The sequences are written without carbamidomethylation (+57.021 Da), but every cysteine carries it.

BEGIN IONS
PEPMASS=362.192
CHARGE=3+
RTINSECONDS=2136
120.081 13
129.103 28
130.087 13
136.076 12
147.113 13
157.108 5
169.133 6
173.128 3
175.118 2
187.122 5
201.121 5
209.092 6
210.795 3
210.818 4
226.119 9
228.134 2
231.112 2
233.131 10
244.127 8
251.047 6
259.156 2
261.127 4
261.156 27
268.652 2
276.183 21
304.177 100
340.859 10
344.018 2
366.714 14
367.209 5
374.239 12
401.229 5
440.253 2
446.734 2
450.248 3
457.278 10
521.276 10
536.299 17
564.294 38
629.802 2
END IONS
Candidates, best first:
1) RFPYM[Oxidation]INK - 0.99
Formula: C50H77N13O12S | Theoretical neutral mass: 1083.5535 Da | Matched intensity: 81% | Cleavages seen: 6 of 7 | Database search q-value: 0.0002 | Protein's organism: Clostridioides difficile | Neutral mass: 1083.554 Da
Peak labels:
147.113,y1
261.156,y2
374.239,y3
521.276,y4
304.177,b2
401.229,b3
201.121,b3^2
564.294,b4
129.103,y1-H2O
130.087,y1-NH3
244.127,y2-NH3
457.278,y4-CH4SO
276.183,a2
536.299,a4
340.859,parent-CH4SO^3
228.134,int. IN
233.131,int. M[Oxidation]I-CO
261.127,int. M[Oxidation]I
120.081,Imm-F
136.076,Imm-Y

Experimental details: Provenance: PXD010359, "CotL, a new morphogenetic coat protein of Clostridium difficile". Species of origin: Clostridioides difficile 630. Experimental condition: strain: 630; material: spores; extract: total spore proteins, urea 8 M. Proteins were subjected to digestion with trypsin. Run on Q Exactive HF, fragmented with HCD.